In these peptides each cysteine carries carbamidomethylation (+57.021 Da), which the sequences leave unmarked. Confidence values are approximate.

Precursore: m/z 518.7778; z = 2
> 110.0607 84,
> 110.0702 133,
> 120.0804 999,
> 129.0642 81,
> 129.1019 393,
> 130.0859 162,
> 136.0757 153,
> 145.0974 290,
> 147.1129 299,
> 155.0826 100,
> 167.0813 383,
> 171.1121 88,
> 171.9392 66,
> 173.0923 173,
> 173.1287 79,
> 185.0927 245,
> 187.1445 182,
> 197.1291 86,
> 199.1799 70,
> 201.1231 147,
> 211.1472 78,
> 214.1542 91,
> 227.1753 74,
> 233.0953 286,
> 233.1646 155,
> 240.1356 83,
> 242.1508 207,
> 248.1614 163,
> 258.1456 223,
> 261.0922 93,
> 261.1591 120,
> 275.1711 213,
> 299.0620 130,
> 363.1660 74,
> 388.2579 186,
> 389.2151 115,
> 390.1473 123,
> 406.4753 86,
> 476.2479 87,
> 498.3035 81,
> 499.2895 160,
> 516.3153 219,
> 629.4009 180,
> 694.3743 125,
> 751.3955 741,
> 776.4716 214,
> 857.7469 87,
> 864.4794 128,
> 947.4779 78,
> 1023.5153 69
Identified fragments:
ion	m/z
y1	147.1129
y2	275.1711
y3	388.2579
y4	516.3153
y5	629.4009
y6	776.4716
b2	261.0922
y1-H2O	129.1019
y1-NH3	130.0859
y2-NH3	258.1456
y4-H2O	498.3035
y4-NH3	499.2895
b3-H2O	390.1473
a2	233.0953
imm F	120.0804
Peptide call: EMFLQIQK
Probability correct: 99%
Modifications: none | Error: -1.2 ppm | Matched intensity: 43% | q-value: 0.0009 | Measured neutral mass: 1035.541 Da | Residues the ladder does not order: E1-M2

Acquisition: Recorded for this sample: organism: Plasmodium falciparum. Enzymatic digestion was performed using trypsin. Fragmentation technique: HCD.